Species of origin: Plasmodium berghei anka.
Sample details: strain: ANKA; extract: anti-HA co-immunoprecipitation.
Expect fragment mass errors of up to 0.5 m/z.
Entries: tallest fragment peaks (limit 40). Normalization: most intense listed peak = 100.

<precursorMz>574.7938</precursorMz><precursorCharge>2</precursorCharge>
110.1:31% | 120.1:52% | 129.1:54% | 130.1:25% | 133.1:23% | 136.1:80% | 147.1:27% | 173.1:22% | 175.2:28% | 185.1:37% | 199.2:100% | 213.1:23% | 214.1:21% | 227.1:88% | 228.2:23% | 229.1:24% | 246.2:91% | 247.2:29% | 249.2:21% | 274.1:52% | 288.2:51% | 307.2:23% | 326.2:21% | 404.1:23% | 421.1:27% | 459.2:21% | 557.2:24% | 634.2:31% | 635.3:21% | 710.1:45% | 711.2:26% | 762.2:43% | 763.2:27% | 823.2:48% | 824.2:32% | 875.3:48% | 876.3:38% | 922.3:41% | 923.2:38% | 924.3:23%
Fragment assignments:
m/z 147.1: y1
m/z 199.2: a2
m/z 227.1: b2
m/z 307.2: y2
m/z 326.2: b3
m/z 404.1: y3-NH3
m/z 421.1: y3
m/z 710.1: y5
m/z 711.2: y5 isotope
m/z 823.2: y6
m/z 824.2: y6 isotope
m/z 922.3: y7
Putative peptide: ILVLC(+57.02)ENC(+57.02)K, 99%
Mods: carbamidomethylation on C5 and carbamidomethylation on C8
Elemental formula: C48H85N13O15S2
Share of listed intensity explained: 33%